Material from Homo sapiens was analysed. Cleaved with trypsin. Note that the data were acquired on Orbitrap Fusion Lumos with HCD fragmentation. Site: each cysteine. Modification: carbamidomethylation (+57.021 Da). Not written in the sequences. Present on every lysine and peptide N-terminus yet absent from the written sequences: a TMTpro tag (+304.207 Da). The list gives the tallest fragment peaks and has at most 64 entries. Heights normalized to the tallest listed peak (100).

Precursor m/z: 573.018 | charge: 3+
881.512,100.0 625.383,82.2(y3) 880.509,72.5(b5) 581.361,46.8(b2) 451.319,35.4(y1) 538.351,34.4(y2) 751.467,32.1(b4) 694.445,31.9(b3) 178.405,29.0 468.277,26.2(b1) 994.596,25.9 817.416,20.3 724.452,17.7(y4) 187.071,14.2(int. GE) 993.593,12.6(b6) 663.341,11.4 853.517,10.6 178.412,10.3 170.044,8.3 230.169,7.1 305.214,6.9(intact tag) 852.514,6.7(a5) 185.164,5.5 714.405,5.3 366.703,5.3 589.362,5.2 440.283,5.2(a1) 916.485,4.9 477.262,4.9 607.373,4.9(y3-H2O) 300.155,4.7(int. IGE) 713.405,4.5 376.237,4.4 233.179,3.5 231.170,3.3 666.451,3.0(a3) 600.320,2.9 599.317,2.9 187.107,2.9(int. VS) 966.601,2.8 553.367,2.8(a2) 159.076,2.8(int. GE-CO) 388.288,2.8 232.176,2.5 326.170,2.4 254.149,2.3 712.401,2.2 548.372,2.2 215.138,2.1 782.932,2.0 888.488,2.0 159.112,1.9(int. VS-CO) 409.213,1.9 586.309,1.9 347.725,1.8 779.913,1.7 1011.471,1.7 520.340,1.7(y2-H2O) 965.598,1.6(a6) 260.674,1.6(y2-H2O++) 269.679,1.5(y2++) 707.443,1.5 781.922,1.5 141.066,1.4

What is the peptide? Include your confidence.
YLIGELVSSK
Match probability: 99%